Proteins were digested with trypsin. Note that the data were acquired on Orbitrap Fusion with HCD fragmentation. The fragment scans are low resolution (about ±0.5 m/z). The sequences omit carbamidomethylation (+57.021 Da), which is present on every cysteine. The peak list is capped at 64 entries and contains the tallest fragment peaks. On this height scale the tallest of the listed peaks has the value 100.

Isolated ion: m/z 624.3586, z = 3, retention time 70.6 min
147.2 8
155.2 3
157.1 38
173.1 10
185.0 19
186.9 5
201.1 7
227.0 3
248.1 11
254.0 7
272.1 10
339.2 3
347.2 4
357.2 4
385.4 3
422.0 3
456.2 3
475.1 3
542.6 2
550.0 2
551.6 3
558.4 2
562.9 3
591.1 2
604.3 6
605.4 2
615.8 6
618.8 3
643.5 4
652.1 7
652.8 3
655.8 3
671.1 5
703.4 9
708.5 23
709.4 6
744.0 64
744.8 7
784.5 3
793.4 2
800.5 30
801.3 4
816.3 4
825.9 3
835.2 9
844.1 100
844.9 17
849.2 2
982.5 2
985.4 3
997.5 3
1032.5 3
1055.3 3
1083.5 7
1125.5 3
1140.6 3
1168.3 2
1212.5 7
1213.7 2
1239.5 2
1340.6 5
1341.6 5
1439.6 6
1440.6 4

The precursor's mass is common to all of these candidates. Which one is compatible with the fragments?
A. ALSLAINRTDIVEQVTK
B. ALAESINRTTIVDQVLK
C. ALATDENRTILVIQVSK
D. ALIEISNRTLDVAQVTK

Answer: A, ALSLAINRTDIVEQVTK.

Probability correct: 99%
Fragment annotation: [(147.2, "y1+"), (157.1, "a2+"), (185.0, "b2+"), (248.1, "y2+"), (272.1, "b3+"), (347.2, "y3+"), (385.4, "b4+"), (456.2, "b5+"), (475.1, "y4+"), (604.3, "y5+"), (605.4, "y5+ M+1"), (652.1, "y11++"), (703.4, "y6+"), (708.5, "y12++"), (744.0, "y13++"), (800.5, "y14++"), (816.3, "y7+"), (835.2, "y15-H2O++"), (844.1, "y15++"), (1032.5, "y9+")]